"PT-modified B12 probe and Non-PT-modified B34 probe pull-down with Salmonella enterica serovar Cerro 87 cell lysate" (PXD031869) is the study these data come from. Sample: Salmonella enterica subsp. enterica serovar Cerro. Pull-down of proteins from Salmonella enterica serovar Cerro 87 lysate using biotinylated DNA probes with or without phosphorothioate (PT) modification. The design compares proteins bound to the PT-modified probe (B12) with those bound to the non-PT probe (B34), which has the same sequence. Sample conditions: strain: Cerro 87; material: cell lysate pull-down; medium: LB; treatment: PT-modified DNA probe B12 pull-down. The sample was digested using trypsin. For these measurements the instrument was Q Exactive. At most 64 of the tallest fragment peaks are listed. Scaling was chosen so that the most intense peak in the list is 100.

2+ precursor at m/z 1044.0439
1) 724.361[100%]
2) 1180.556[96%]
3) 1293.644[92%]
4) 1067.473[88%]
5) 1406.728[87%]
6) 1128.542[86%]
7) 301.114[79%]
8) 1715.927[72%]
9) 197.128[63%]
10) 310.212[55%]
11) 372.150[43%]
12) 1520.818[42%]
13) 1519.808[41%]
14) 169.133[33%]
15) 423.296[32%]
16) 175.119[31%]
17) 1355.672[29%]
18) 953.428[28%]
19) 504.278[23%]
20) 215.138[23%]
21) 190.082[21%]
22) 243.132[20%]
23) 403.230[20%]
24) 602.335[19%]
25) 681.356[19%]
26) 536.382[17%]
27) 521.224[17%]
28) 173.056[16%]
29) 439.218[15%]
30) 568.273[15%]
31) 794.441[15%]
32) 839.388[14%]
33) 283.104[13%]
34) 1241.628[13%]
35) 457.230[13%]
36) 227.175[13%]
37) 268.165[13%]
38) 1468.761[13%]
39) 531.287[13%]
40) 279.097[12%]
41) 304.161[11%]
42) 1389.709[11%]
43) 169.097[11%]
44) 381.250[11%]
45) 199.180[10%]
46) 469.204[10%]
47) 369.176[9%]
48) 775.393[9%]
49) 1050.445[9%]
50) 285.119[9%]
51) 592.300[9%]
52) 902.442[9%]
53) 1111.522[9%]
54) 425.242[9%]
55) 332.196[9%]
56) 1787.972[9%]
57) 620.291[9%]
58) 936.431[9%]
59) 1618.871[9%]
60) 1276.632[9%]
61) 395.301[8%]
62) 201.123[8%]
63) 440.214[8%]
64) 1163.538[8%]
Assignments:
  175.12 y1+
  304.16 y2+
  403.23 y3+
  504.28 y4+
  724.36 y6+
  839.39 y7+
  953.43 y8+
  1067.47 y9+
  1180.56 y10+
  1293.64 y11+
  1406.73 y12+
  1519.81 y13+
  1618.87 y14+
  1715.93 y15+
  173.06 b2+
  301.11 b3+
  372.15 b4+
  469.20 b5+
  568.27 b6+
  681.36 b7+
  794.44 b8+
  1050.45 y9-NH3+
  1163.54 y10-NH3+
  1389.71 y12-NH3+
  283.10 b3-H2O+
  169.10 int AP
  169.13 int PV-CO
  197.13 int PV
  199.18 int IL-CO
  201.12 int TV
  227.18 int IL
  268.17 int APV
  310.21 int PVI
  381.25 int APVI
  423.30 int PVIL
  536.38 int PVILL
  1520.82 y13+ isotope
Assignment: DGQAPVILLLNNDGYTVER
Confidence: 0.99
PTMs: none; Elemental formula: C91H147N25O31; Calculated mass: 2086.0695 Da; Precursor error: +1.8 ppm; Bond coverage: 16 of 18; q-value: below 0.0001; Precursor neutral mass: 2086.073 Da; Stretches of unproven order: D1-G2, G14-Y15